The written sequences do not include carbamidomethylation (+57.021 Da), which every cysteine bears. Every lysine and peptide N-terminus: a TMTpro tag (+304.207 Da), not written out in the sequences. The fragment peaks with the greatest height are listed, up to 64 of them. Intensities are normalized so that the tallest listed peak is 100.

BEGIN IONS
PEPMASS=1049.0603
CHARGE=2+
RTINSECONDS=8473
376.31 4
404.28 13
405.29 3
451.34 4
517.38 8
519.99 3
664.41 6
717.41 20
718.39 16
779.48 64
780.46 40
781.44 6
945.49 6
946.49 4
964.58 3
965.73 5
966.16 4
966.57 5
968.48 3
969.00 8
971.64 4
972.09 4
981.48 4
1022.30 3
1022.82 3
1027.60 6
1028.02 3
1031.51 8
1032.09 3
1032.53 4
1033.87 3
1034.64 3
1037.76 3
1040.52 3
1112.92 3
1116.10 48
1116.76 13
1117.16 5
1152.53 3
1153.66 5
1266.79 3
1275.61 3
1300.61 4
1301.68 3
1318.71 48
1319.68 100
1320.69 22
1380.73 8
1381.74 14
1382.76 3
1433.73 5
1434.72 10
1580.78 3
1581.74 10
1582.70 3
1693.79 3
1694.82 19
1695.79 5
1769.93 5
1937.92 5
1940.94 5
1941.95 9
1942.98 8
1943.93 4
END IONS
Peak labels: b_4 (779.48), y_12 (1318.71), b_4 13C (780.46), y_7 (717.41), b_1 (404.28), b_9 (1380.73), b_2 (517.38), b_3 (664.41), y_9 (945.49), y_13 (1433.73), a_1 (376.31), y_12-18 (1300.61), y_9 13C (946.49), y_14 (1580.78), b_7 (1152.53), y_15 (1693.79), b_1 13C (405.29)
First choice: VLFDPFELDTSVTPGR [fairly confident]
Mass error: -2.6 ppm
Explained intensity: 37%
Bond coverage: 6 of 15
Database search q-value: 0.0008
From protein: Periodic tryptophan protein 2 homolog (PWP2, Q15269)
Location: 734-749
Taxon: Homo sapiens
Residues whose order the peaks leave open: P5-E7, L8-D9, T10-R16

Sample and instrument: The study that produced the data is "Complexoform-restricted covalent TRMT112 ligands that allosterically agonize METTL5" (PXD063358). The sample was taken from Homo sapiens. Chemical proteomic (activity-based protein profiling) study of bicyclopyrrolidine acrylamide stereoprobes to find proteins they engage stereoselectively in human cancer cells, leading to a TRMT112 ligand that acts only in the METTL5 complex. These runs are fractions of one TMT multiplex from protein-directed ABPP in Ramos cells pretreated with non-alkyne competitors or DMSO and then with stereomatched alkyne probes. Proteins were proteolysed with trypsin. Ions fragmented via CID. Fragment tolerance: 0.5 m/z.